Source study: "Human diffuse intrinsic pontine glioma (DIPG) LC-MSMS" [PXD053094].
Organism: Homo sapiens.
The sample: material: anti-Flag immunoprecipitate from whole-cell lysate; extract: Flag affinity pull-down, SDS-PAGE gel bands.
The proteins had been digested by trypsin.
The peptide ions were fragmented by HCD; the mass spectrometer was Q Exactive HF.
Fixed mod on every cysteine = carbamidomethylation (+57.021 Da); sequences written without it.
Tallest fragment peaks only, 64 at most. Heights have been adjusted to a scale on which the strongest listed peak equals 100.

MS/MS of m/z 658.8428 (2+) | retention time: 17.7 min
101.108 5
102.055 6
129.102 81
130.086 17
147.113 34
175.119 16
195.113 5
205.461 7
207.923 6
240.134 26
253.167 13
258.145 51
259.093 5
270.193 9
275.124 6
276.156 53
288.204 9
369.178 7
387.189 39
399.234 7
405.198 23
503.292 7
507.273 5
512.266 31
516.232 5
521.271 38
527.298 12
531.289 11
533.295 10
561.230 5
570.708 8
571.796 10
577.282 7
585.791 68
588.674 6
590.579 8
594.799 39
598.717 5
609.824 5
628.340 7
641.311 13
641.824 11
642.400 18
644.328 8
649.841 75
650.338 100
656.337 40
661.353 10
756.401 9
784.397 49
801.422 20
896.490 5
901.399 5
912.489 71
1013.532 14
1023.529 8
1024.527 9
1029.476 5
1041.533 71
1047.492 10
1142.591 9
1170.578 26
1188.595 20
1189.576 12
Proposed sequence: LREQEQKEEK
Confidence: high
Theoretical neutral mass: 1315.6732 Da
Precursor mass error: -1.6 ppm
Intensity explained: 76%
Cleavages seen: 8 of 9
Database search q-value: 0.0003
From protein: A-kinase anchor protein 17A (AKAP17A, Q02040)
Residues: 388-397
Taxon: Homo sapiens
Residues the ladder does not order: L1-R2
Labelled peaks: 147.113 = y1+; 276.156 = y2+; 405.198 = y3+; 533.295 = y4+; 661.353 = y5+; 1047.492 = y8+; 270.193 = b2+; 399.234 = b3+; 527.298 = b4+; 656.337 = b5+; 784.397 = b6+; 912.489 = b7+; 1041.533 = b8+; 521.271 = b8++; 1170.578 = b9+; 585.791 = b9++; 129.102 = y1-H2O+; 130.086 = y1-NH3+; 258.145 = y2-H2O+; 387.189 = y3-H2O+; 644.328 = y5-NH3+; 253.167 = b2-NH3+; 1023.529 = b8-H2O+; 512.266 = b8-H2O++; 577.282 = b9-NH3++; 628.340 = a5+; 756.401 = a6+; 1013.532 = a8+; 649.841 = parent-H2O++; 650.338 = parent-NH3++; 259.093 = internal EE; 101.108 = immonium K; 102.055 = immonium E; 1024.527 = b8-H2O+ M+1